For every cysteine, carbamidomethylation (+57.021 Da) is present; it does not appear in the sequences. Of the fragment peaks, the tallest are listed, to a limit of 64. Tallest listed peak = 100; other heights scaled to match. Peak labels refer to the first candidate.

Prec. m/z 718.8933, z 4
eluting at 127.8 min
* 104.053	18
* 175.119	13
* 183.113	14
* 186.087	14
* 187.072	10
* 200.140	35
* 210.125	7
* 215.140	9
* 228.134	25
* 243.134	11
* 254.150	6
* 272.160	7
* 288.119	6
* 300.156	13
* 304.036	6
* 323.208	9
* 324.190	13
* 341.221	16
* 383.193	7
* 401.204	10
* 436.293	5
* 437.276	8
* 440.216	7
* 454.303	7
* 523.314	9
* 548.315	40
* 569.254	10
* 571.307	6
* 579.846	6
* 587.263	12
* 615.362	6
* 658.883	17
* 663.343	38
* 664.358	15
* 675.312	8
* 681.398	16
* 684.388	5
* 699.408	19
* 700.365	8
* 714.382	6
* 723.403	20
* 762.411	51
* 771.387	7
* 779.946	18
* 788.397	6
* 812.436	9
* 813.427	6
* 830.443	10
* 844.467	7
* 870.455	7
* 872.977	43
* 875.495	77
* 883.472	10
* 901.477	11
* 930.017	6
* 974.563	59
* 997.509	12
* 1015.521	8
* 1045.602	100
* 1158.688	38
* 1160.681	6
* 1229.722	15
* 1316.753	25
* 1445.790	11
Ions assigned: 1045.602 y10 | 875.495 y8 | 974.563 y9 | 762.411 y7 | 872.977 y17++ | 548.315 y5 | 1158.688 y11 | 663.343 y6 | 200.140 a2 | 228.134 b2 | 1316.753 y13 | 723.403 y14++ | 699.408 b7 | 779.946 y15++ | 104.053 Imm-M | 658.883 y13++ | 341.221 b3 | 681.398 b7-H2O | 1229.722 y12 | 186.087 int AN | 300.156 int LGE | 324.190 b3-NH3 | 175.119 y1 | 997.509 b10-H2O | 243.134 int EI | 901.477 b9 | 1445.790 y14 | 883.472 b9-H2O | 830.443 b8 | 401.204 int IESA | 187.072 int GE | 215.140 int EI-CO | 323.208 b3-H2O | 812.436 b8-H2O | 1015.521 b10 | 437.276 b4-NH3 | 454.303 b4 | 272.160 int SAI | 210.125 b2-H2O | 844.467 y16++ | 254.150 int SAI-H2O | 579.846 y11++ | 615.362 y12++ | 288.119 int ESA | 436.293 b4-H2O
Shortlist: {"QVILSTGMANLGEIESAIAVLVDSGTKR": 0.99}
Modified residues: none; Formula: C123H214N34O42S; Calculated monoisotopic mass: 2871.5376 Da; Share of listed intensity explained: 86%; Cleavages seen: 21 of 27; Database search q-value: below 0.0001; Source protein: N-acetylneuraminate synthase (neuB, A0AAI8MNA6); Organism: Helicobacter cinaedi; Neutral mass: 2871.544 Da; Stretches of unproven order: Q1-V2, S5-G7, S24-K27

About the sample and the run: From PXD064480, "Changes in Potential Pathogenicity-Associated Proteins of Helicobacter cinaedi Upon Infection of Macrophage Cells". In terms of species, the sample is from Helicobacter cinaedi CCUG 18818 = ATCC BAA-847. The proteins had been digested by trypsin. Acquired on Q Exactive HF.